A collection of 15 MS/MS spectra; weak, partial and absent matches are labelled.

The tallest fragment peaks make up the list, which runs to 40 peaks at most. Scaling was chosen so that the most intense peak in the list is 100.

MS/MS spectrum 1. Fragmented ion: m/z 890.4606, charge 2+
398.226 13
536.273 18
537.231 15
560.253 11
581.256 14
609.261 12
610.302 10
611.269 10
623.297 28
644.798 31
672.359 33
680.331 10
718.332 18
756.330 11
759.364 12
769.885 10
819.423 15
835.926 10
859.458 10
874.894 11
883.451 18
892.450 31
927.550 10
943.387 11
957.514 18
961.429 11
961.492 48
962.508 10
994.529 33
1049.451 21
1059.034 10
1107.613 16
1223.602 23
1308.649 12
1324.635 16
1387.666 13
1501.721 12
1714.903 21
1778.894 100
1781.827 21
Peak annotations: 536.273 is y4, 623.297 is y5 +S, 961.492 is y8 +PLQ, 1223.602 is y10 +DF, 1324.635 is y11 +T, 672.359 is b6, 819.423 is b7 +F, 718.332 is y12-17^2
Possible sequences: {"LLTQTDFPLQSYEPK": "90%"}
Theoretical neutral mass: 1778.9091 Da; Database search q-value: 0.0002

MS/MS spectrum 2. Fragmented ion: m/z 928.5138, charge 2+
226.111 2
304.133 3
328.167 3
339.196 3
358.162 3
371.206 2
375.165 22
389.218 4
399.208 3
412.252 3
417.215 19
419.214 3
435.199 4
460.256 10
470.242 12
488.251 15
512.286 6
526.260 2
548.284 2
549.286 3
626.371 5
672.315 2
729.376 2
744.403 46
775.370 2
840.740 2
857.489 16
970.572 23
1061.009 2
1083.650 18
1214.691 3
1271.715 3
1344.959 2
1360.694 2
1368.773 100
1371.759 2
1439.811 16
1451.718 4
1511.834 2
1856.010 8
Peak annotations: 435.199 is y3 +MER, 548.284 is y4 +I, 744.403 is y6 +PV, 857.489 is y7 +L, 970.572 is y8 +L, 1083.650 is y9 +I, 1214.691 is y10 +M, 1271.715 is y11 +G, 1368.773 is y12 +P, 1439.811 is y13 +A, 417.215 is b4, 488.251 is b5 +A, 328.167 is b3-18, 399.208 is b4-18, 470.242 is b5-18, 389.218 is a4, 460.256 is a5, 1856.010 is precursor, 304.133 is int(TMA), 375.165 is int(TMAA), 512.286 is int(PGMIL)
Possible sequences: {"ITMAAPGMILLPVIMER": "99%"}
Theoretical neutral mass: 1855.0134 Da; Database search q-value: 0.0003

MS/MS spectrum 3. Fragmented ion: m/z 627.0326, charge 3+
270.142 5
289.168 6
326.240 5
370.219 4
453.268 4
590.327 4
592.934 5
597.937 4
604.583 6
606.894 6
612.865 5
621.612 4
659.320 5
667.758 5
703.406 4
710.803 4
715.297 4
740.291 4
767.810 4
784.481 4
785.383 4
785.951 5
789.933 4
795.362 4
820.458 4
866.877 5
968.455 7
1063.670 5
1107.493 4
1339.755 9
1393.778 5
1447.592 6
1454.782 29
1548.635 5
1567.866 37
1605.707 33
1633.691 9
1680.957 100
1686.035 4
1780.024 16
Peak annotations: 612.865 is y11^2, 1339.755 is y12 +D, 1454.782 is y13 +D, 1567.866 is y14 +L, 1680.957 is y15 +I, 1780.024 is y16 +V, 326.240 is int(VIL), 453.268 is int(PILE)
Possible sequences: {"VVILDDLGRPILEGIEK": "90%"}
Theoretical neutral mass: 1878.0826 Da; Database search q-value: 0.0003

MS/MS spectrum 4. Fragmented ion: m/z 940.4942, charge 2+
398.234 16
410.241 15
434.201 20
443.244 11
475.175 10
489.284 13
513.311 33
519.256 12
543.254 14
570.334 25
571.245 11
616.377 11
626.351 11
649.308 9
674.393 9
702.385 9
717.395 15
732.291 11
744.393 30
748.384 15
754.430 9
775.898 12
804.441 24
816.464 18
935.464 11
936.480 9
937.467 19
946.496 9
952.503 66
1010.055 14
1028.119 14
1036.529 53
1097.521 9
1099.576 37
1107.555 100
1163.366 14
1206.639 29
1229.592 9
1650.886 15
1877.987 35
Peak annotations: 513.311 is y5, 570.334 is y6 +G, 717.395 is y7 +F, 804.441 is y8 +S, 935.464 is y9 +M, 1036.529 is y10 +T, 1107.555 is y11 +A, 1206.639 is y12 +V, 744.393 is y15-17^2, 543.254 is b5-18
Possible sequences: {"EFVGQLVATMSFGPGALR": "90%"}
Theoretical neutral mass: 1878.9662 Da; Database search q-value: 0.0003

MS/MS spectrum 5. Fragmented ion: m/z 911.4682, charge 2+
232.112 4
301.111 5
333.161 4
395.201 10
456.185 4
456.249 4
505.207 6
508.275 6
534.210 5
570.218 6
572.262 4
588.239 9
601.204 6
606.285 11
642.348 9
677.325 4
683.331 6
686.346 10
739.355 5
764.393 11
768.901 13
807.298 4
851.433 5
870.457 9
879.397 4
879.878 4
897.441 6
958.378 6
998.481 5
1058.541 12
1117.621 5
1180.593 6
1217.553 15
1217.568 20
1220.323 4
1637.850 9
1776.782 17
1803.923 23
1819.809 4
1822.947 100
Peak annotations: 764.393 is y6, 851.433 is y7 +S, 1180.593 is y10 +DIT, 768.901 is y13^2 +KDI, 642.348 is b6, 870.457 is b8 +DI, 1058.541 is b10 +TS, 739.355 is b7-18
Possible sequences: {"EGVKDIDITSPEFMIK": "90%"}
Theoretical neutral mass: 1820.9230 Da; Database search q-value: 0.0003

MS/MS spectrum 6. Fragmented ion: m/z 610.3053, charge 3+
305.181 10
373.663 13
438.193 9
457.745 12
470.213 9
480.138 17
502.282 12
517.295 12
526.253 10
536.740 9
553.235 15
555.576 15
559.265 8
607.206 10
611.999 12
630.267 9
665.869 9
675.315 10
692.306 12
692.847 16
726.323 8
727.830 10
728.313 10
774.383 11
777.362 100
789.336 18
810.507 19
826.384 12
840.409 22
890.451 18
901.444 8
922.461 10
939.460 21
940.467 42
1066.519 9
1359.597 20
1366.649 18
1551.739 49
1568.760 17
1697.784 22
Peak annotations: 777.362 is y6, 890.451 is y7 +L, 1568.760 is y13, 840.409 is b7, 939.460 is b8 +V, 1366.649 is y11-17, 1551.739 is y13-17, 470.213 is int(FGQH)
Possible sequences: {"LFGQHEQVLNNLC[+57.0215]TR": "90%"}
Theoretical neutral mass: 1827.9050 Da; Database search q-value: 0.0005

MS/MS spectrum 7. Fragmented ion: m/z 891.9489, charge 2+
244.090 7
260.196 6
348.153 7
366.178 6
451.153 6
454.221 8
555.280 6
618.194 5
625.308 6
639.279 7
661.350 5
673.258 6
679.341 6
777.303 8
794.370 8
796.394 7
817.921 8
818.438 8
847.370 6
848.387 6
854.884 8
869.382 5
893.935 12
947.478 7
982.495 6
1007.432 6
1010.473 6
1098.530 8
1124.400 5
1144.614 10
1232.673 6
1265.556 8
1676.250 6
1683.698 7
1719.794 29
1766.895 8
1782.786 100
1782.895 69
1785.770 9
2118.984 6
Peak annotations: 1144.614 is y9, 366.178 is b3 +HVE, 639.279 is b5 +WS, 1782.895 is precursor
Possible sequences: {"HVEWSPWNC[+57.0215]ILLTK": "60%"}

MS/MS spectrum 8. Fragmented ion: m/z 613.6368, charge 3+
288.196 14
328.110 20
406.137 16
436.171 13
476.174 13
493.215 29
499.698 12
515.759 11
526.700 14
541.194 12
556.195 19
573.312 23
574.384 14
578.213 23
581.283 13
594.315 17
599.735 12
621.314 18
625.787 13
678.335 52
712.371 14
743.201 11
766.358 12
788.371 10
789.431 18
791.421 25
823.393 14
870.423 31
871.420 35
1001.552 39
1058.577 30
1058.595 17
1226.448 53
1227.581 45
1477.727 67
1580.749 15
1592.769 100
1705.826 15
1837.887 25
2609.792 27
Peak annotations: 493.215 is y4, 621.314 is y5 +K, 678.335 is y6 +G, 791.421 is y7 +L, 1001.552 is y9 +PL, 1058.577 is y10 +G, 573.312 is y11^2 +S, 1477.727 is y15, 1592.769 is y16 +D, 870.423 is y17^2 +F, 788.371 is y16-17^2
Possible sequences: {"VFDGSSTSGPLLGKAC[+57.0215]SR": "99%"}
Theoretical neutral mass: 1837.8992 Da; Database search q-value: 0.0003

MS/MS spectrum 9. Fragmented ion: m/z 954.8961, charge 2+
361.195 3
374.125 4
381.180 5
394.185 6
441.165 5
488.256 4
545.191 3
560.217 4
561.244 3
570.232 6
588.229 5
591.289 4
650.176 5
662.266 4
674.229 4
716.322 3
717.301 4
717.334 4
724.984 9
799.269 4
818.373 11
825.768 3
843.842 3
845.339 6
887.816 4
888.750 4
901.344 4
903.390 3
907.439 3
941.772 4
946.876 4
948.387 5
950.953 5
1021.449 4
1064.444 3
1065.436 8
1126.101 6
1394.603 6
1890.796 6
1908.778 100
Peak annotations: 361.195 is y2 +WR, 818.373 is y6, 1064.444 is y8 +MD, 441.165 is b4, 588.229 is b5 +F, 845.339 is b7 +QE, 570.232 is b5-18, 1908.778 is precursor
Possible sequences: {"SHESFQEMDLNDDWR": "90%"}
Theoretical neutral mass: 1907.7744 Da; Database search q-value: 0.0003

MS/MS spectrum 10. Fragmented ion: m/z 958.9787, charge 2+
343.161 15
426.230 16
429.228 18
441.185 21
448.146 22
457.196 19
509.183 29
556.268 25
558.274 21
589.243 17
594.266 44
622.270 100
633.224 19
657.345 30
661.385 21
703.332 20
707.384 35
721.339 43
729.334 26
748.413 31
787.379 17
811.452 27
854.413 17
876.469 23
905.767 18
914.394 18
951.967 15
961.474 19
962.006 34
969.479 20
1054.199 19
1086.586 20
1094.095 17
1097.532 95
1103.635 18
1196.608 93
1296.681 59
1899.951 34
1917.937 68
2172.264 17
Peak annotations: 707.384 is y6, 969.479 is y8 +DF, 1097.532 is y9 +Q, 1196.608 is y10 +V, 509.183 is b4, 622.270 is b5 +L, 721.339 is b6 +V, 703.332 is b6-18, 343.161 is int(VQD)
Possible sequences: {"YEDTLVVQDFGNIFTR": "90%"}
Theoretical neutral mass: 1915.9316 Da; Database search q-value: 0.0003

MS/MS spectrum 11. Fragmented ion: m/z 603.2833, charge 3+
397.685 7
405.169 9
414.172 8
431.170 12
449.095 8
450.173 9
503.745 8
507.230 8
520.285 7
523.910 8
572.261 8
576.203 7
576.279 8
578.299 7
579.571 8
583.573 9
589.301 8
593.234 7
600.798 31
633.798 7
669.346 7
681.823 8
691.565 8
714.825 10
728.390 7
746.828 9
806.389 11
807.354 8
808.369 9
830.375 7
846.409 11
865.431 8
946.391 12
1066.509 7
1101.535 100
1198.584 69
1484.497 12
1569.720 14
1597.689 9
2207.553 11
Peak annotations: 450.173 is y3 +DC[+57.0215]R, 806.389 is y6 +LKD, 1101.535 is y9 +PPT, 1198.584 is y10 +P, 593.234 is b5-17, 808.369 is b14-18^2
Possible sequences: {"GFNQYPPPTLKDDC[+57.0215]R": "90%"}
Theoretical neutral mass: 1806.8359 Da; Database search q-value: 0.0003

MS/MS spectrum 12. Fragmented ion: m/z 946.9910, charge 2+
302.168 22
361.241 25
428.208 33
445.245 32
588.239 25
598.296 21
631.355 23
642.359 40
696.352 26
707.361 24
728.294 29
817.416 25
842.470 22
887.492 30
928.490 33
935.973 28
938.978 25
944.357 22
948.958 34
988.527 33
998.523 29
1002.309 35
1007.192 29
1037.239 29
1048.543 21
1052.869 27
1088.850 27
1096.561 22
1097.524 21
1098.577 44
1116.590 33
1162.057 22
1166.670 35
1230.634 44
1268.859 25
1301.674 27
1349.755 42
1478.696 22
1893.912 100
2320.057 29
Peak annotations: 887.492 is y7, 988.527 is y8 +T, 1116.590 is y9 +Q, 1230.634 is y10 +N, 1301.674 is y11 +A, 445.245 is b4, 1098.577 is y9-18
Possible sequences: {"MSLLFANQTEEDILLR": "90%"}
Theoretical neutral mass: 1891.9713 Da; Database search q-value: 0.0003

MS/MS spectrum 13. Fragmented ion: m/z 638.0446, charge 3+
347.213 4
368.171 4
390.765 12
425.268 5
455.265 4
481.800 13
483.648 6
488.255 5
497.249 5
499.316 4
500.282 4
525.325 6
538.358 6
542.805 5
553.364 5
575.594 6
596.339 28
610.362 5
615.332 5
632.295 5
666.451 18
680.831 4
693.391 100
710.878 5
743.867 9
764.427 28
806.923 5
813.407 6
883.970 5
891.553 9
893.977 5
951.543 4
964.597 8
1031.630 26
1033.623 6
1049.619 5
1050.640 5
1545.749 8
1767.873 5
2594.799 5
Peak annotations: 596.339 is y6, 693.391 is y7 +P, 764.427 is y8 +A, 553.364 is b5, 666.451 is b6 +L, 891.553 is b8 +PQ, 481.800 is b9^2 +A, 1049.619 is b10 +S, 525.325 is b10^2, 610.362 is b12^2 +VA, 615.332 is y13-17^2, 1031.630 is b10-18
Possible sequences: {"KLPTLLPQASVAPPPPASK": "90%"}
Theoretical neutral mass: 1911.1193 Da; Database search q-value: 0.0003

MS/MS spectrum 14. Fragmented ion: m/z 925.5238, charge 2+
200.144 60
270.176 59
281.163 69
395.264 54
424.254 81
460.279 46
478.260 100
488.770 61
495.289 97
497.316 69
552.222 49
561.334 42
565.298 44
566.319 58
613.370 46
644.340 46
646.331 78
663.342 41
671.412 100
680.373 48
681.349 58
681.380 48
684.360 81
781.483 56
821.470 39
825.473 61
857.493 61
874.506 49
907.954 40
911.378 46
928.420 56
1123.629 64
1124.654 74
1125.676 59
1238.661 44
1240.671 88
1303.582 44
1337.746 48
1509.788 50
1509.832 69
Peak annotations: 671.412 is y6, 1238.661 is y12, 1337.746 is y13 +V, 1509.832 is y15 +TA, 424.254 is b4-18, 495.289 is b5-18
Possible sequences: {"NILTAVDPAVANLNPSLK": "90%"}
Theoretical neutral mass: 1849.0309 Da; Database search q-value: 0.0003

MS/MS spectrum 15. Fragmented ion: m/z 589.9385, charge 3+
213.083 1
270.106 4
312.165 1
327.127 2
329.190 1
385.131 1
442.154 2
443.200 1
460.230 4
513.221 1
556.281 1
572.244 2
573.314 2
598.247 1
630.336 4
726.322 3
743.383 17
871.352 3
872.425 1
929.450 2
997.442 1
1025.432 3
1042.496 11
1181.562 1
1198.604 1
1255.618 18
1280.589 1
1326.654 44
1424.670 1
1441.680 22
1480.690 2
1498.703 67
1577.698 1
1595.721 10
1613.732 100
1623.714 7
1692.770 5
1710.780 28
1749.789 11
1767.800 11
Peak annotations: 1441.680 is y12, 1613.732 is y14 +GD, 1710.780 is y15 +P, 327.127 is b4, 1424.670 is y12-17, 1595.721 is y14-18, 1692.770 is y15-18
Possible sequences: {"GPGDGGSRDHWKDLDR": "60%"}

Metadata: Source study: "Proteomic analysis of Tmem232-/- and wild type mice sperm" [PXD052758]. The sample material stems from Mus musculus. Proteins were subjected to digestion with trypsin. The mass spectrometer used for acquisition was timsTOF Pro. Fragment peaks have been charge-reduced to 1+ wherever their charge could be determined.